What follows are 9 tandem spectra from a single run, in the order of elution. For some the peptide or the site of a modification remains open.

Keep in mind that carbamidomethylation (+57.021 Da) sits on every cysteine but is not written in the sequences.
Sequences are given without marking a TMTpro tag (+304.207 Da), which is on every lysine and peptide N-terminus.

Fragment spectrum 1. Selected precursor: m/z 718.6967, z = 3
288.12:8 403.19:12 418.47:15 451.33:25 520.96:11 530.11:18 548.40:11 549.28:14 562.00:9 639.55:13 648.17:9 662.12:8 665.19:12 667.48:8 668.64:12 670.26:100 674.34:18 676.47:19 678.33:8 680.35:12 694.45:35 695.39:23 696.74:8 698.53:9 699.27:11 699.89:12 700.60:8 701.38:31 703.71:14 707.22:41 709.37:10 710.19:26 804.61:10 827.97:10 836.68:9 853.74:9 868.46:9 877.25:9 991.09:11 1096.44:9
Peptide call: LPSGSGPASPTTGS[+79.9663]AVDIR
Certainty: long shot, 30%
Could also be: LPSGSGPAS[+79.9663]PTTGSAVDIR - long shot, 25%; LPSGSGPASPTT[+79.9663]GSAVDIR - long shot, 15%; LPSGSGPASPT[+79.9663]TGSAVDIR - long shot, 10%
Too few site-determining ions to place the modification firmly.
Protein: AHNAK nucleoprotein (Ahnak, E9Q616); Position in protein: 209-227; Observed mass: 2153.068 Da
Peaks accounted for (first sequence): 288.12 (y2) | 403.19 (y3) | 418.47 (b1) | 520.96 (b9-18^2+) | 530.11 (b9^2+) | 667.48 (y13-18^2+) | 670.26 (b12-18^2+) | 676.47 (y13^2+) | 1096.44 (y10)

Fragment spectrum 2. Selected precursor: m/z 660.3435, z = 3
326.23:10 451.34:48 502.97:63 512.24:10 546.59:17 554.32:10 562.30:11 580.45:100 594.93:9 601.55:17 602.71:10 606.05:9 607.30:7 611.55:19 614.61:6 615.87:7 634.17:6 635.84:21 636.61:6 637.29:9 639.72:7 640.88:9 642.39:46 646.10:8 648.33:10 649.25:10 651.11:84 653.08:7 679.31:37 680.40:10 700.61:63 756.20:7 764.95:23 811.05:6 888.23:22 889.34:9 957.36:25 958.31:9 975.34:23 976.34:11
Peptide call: SS[+79.9663]SELSPEVVEK
Certainty: toss-up, 45%
Could also be: SSS[+79.9663]ELSPEVVEK - toss-up, 40%; S[+79.9663]SSELSPEVVEK - long shot, 15%
Too few site-determining ions to place the modification firmly.
Protein: Serine/arginine repetitive matrix protein 2 (Srrm2, Q8BTI8); Position in protein: 1338-1349; Observed mass: 1978.009 Da
Peaks accounted for (first sequence): 451.34 (y1) | 502.97 (y6^2+) | 546.59 (y7^2+) | 562.30 (y2-18) | 580.45 (y2) | 601.55 (b8^2+ or b9-98^2+) | 646.10 (b3) | 651.11 (b9^2+) | 679.31 (y3) | 680.40 (y3 iso1) | 700.61 (b10^2+) | 764.95 (b11^2+) | 888.23 (b5) | 889.34 (b5 iso1) | 957.36 (b6-18) | 958.31 (b6-18 iso1) | 975.34 (b6) | 976.34 (b6 iso1)

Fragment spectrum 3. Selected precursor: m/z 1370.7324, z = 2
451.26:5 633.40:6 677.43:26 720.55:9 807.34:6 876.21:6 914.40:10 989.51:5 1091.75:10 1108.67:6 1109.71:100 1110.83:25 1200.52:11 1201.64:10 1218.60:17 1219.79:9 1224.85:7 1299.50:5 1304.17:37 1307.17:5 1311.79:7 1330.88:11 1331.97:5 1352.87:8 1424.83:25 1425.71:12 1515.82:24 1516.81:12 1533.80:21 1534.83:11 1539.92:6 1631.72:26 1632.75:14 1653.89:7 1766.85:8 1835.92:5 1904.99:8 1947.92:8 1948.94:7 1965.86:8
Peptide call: NLTSSS[+79.9663]LNDISDKPEK
Certainty: likely, 80%
Could also be: NLTSS[+79.9663]SLNDISDKPEK - long shot, 15%
Too few site-determining ions to place the modification firmly.
Protein: Electrogenic sodium bicarbonate cotransporter 1 (Slc4a4, O88343); Position in protein: 252-267; Observed mass: 2739.450 Da
Peaks accounted for (first sequence): 451.26 (y1) | 633.40 (b3) | 677.43 (y3) | 720.55 (b4) | 807.34 (b5) | 989.51 (b7-98) | 1091.75 (y4-18) | 1109.71 (y4) | 1110.83 (y4 iso1) | 1218.60 (b9-98) | 1219.79 (b9-98 iso1) | 1224.85 (y5) | 1299.50 (b9-17) | 1311.79 (y6) | 1424.83 (y7) | 1425.71 (y7 iso1) | 1533.80 (b12-98) | 1534.83 (b12-98 iso1) | 1539.92 (y8) | 1631.72 (b12) | 1632.75 (b12 iso1) | 1653.89 (y9) | 1835.92 (y11-98)

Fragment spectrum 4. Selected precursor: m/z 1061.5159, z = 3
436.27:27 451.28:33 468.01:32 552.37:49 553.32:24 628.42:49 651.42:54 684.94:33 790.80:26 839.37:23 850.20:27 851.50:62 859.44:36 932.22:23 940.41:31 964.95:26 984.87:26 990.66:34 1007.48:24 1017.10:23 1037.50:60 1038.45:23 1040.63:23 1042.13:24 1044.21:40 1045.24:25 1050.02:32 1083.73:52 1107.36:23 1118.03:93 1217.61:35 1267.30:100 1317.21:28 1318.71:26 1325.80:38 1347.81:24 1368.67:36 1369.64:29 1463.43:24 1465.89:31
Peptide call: MPETNQLHLPNPSSQADS[+79.9663]PSSEK
Certainty: very likely, 85%
Could also be: MPETNQLHLPNPSS[+79.9663]QADSPSSEK - long shot, 5%
Too few site-determining ions to place the modification firmly.
Calculated monoisotopic mass: 3181.5248 Da; Cleavages seen: 9 of 22; Protein: LIM and calponin homology domains-containing protein 1 (Limch1, Q3UH68); Position in protein: 734-756; Observed mass: 3181.526 Da
Peaks accounted for (first sequence): 436.27 (b1) | 451.28 (y1) | 628.42 (b8^2+) | 684.94 (b9^2+) | 790.80 (b11^2+) | 839.37 (b12^2+) | 851.50 (y5) | 859.44 (y13^2+) | 1040.63 (y17-98^2+) | 1118.03 (b18-98^2+) | 1325.80 (y21^2+) | 1368.67 (b9) | 1369.64 (b9 iso1) | 1465.89 (b10)

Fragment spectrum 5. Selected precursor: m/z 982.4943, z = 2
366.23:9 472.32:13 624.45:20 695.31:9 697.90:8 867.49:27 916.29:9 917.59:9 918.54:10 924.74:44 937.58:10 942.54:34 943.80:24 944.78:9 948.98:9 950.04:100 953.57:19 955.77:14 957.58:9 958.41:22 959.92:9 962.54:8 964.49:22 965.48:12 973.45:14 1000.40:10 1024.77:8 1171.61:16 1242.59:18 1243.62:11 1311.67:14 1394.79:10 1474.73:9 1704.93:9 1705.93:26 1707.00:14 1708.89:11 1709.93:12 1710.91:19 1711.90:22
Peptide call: SYS[+79.9663]AGNASQLELLAR
Certainty: likely, 80%
Could also be: S[+79.9663]YSAGNASQLELLAR - long shot, 20%
Too few site-determining ions to place the modification firmly.
Protein: KN motif and ankyrin repeat domains 1 (Kank1, E9Q238); Position in protein: 323-337; Observed mass: 1962.974 Da
Peaks accounted for (first sequence): 472.32 (y4) | 624.45 (b3-98) | 695.31 (b4-98) | 937.58 (b7-98) | 964.49 (b6) | 965.48 (b6 iso1) | 973.45 (prec-18^2+) | 1000.40 (y9) | 1171.61 (y11) | 1242.59 (y12) | 1243.62 (y12 iso1) | 1311.67 (y13-98) | 1394.79 (b11-98) | 1474.73 (y14-98 or b11-18)

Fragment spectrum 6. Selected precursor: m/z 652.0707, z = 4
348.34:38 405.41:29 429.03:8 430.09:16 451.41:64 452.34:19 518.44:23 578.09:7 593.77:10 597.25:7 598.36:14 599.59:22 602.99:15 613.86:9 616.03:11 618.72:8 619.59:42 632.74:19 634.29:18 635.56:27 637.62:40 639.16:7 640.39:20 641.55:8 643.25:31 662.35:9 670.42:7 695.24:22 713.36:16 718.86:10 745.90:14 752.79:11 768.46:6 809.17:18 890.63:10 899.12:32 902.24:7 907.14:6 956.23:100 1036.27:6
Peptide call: FPLM[+15.9949]YEENS[+79.9663]RENPFK
Certainty: near certain, 98%
Calculated monoisotopic mass: 2604.2581 Da; Cleavages seen: 6 of 14; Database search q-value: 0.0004; Protein: Secretogranin-2 (Scg2, Q03517); Position in protein: 168-182; Observed mass: 2604.254 Da
Peaks accounted for: 348.34 (y3^2+) | 405.41 (y4^2+ or b4^2+) | 451.41 (y1) | 452.34 (y1 iso1) | 598.36 (y2) | 616.03 (b7^2+ or y12-98^3+) | 634.29 (a3) | 639.16 (y8-98^2+) | 662.35 (b3) | 695.24 (y3) | 718.86 (y14^3+) | 752.79 (y9^2+) | 768.46 (y10-98^2+) | 809.17 (b4 or y4) | 899.12 (y11^2+ or b11^2+) | 907.14 (b12-98^2+) | 956.23 (b12^2+)

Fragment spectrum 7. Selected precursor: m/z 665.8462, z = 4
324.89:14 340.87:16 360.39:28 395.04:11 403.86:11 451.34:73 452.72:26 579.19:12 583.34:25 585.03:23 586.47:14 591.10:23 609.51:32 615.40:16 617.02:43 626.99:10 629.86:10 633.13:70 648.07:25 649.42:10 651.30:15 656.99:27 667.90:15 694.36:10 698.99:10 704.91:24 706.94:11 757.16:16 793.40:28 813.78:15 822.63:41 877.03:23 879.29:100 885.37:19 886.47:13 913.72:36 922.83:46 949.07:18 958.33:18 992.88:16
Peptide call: DYPLPDVAHVTMLSAS[+79.9663]QK
Certainty: likely, 80%
Could also be: DYPLPDVAHVTMLS[+79.9663]ASQK - long shot, 20%
Too few site-determining ions to place the modification firmly.
Protein: Cytochrome c oxidase subunit 4 isoform 1, mitochondrial (Cox4i1, P19783); Position in protein: 43-60; Observed mass: 2659.356 Da
Peaks accounted for (first sequence): 324.89 (y3-98^2+) | 360.39 (y4-98^2+) | 403.86 (y5-98^2+) | 451.34 (y1) | 452.72 (y5^2+) | 579.19 (y2) | 583.34 (b2) | 648.07 (b9-18^2+) | 656.99 (b9^2+) | 694.36 (y10-98^2+) | 757.16 (b11^2+) | 793.40 (b4) | 822.63 (b12^2+) | 879.29 (b13^2+) | 913.72 (b14-18^2+) | 922.83 (b14^2+) | 949.07 (b15-18^2+) | 958.33 (b15^2+)

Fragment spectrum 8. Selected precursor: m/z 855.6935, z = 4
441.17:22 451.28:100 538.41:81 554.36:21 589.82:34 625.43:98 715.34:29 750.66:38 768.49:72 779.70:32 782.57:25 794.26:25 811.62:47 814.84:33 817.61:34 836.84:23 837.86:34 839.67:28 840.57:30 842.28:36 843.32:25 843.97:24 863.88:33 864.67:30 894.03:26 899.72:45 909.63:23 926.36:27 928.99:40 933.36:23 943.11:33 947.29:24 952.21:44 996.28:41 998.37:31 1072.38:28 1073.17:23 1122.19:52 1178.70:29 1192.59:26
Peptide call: VSTTTDSPVS[+79.9663]PAQAASPFIPVDELSSK
Certainty: likely, 80%
Could also be: VSTTTDS[+79.9663]PVSPAQAASPFIPVDELSSK - long shot, 10%
Too few site-determining ions to place the modification firmly.
Protein: P2R1A-PPP2R2A-interacting phosphatase regulator 1 (Pabir1, Q9DB52); Position in protein: 258-284; Observed mass: 3418.745 Da
Peaks accounted for (first sequence): 451.28 (y1) | 538.41 (y2) | 589.82 (y8^2+) | 625.43 (y3) | 768.49 (y11^2+) | 779.70 (b13-98^2+) | 863.88 (b14^2+) | 894.03 (b16-98^2+) | 899.72 (b15^2+) | 909.63 (b6) | 943.11 (b16^2+) | 947.29 (y15^2+) | 1178.70 (y8) | 1192.59 (b9)

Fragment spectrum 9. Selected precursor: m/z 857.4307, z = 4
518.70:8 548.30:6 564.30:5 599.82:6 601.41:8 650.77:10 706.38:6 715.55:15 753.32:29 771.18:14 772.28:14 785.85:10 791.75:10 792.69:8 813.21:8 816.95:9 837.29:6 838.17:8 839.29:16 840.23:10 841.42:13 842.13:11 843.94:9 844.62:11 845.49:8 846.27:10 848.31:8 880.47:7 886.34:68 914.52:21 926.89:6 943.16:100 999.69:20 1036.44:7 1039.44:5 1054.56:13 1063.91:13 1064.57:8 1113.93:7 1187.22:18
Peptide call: TS[+79.9663]PTPSVFVELGEEELEAVTARPEAVER
Certainty: likely, 75%
Could also be: TSPT[+79.9663]PSVFVELGEEELEAVTARPEAVER - long shot, 5%
Too few site-determining ions to place the modification firmly.
Protein: Bcl-2-like protein 13 (Bcl2l13, P59017); Position in protein: 342-369; Observed mass: 3425.694 Da
Peaks accounted for (first sequence): 564.30 (y10^2+) | 599.82 (y11^2+) | 715.55 (b10^2+) | 753.32 (b4-18) | 771.18 (b4) | 785.85 (y14^2+ or y21-18^3+) | 886.34 (y24^3+) | 914.52 (y16^2+) | 943.16 (y17^2+) | 999.69 (y18^2+) | 1036.44 (b7-18) | 1054.56 (b7) | 1063.91 (y19^2+) | 1113.93 (y20^2+) | 1187.22 (y21^2+)

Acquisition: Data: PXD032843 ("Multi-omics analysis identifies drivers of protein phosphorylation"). The biological material was derived from Mus musculus. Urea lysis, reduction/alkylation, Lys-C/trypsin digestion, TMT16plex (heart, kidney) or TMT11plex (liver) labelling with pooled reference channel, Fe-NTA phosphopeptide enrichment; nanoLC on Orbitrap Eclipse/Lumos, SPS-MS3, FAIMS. Sample details: strain: Collaborative Cross strains (mixed in multiplex); material: kidney; treatment: fasted 6 hours; extract: Fe-NTA phosphopeptide enrichment; multiplexed samples: male and female mice of 58 Collaborative Cross strains plus pooled reference. Digested with trypsin. The fragmentation method was CID. Fragment m/z values are accurate only to about 0.5.